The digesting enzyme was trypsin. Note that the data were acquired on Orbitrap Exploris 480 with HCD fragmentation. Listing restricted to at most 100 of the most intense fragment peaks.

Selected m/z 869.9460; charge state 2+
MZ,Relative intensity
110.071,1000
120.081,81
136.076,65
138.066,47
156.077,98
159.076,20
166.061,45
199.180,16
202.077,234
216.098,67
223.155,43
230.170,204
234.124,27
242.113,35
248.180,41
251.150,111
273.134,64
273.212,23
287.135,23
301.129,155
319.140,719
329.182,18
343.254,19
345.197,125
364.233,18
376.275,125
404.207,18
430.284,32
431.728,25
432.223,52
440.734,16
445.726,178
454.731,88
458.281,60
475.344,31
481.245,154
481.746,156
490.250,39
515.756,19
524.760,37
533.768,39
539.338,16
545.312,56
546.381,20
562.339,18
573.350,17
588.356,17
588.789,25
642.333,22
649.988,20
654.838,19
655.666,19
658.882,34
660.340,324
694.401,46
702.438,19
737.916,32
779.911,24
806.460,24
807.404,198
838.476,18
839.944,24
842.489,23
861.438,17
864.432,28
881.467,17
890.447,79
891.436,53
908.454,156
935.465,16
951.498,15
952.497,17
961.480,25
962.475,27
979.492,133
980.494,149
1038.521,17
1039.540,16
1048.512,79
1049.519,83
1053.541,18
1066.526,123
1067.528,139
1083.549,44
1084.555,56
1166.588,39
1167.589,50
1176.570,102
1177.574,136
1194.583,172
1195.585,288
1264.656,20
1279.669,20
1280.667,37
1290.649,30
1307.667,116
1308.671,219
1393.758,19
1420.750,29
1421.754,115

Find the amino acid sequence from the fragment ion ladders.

Taking the precursor at m/z 869.9460 with its charge of 2+, we get a neutral mass of 1737.877 Da.

Beginning at a proton (1.007), read the b ions from the N-terminus:
b1 345.197: +344.190 = D with the terminal +229.16
b2 458.281: +113.084 = L/I
b3 545.312: +87.031 = S
b4 660.340: +115.028 = D
b5 807.404: +147.064 = F
b6 908.454: +101.050 = T
b7 979.492: +71.038 = A
b8 1066.526: +87.034 = S
b9 1194.583: +128.057 = Q
b10 1307.667: +113.084 = L/I
b11 1420.750: +113.083 = L/I
The whole peptide (MH+ - H2O) lies 300.12 above the last b ion, matching perhaps H + Y, or N + W (order unknown)

That gives (+229.16)-DLSDFTASQLL<300.12>; these steps do not settle the rest. Any L could be I.

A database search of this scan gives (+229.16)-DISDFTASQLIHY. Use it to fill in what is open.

300.12 Da is HY, whose residues add up to 300.122.
Whole peptide: calculated 1737.878 Da, measured 1737.877.

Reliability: 99%
Fragment matches: y2 at 319.140; y3 at 432.223; b1 at 345.197; b2 at 458.281; b3 at 545.312; b4 at 660.340; b5 at 807.404; b6 at 908.454; b7 at 979.492; b8 at 1066.526; b9 at 1194.583; b10 at 1307.667; b11 at 1420.750; y2-H2O at 301.129; y10-H2O^2+ at 588.789; b4-H2O at 642.333; b6-H2O at 890.447; b7-H2O at 961.480; b8-H2O at 1048.512; b9-H2O at 1176.570; b10-NH3 at 1290.649; a2 at 430.284; a7 at 951.498; a9 at 1166.588; a10 at 1279.669; p-NH3^2+ at 861.438; int. AS at 159.076; int. SQ at 216.098; int. IH-CO at 223.155; int. IH at 251.150; int. ASQ at 287.135; int. SQL at 329.182; int. LIH at 364.233; imm(H) at 110.071; imm(F) at 120.081; imm(Y) at 136.076; intact tag at 230.170; a7 isotope at 952.497; b7-H2O isotope at 962.475; b7 isotope at 980.494; b8-H2O isotope at 1049.519; b8 isotope at 1067.528; a9 isotope at 1167.589; b9-H2O isotope at 1177.574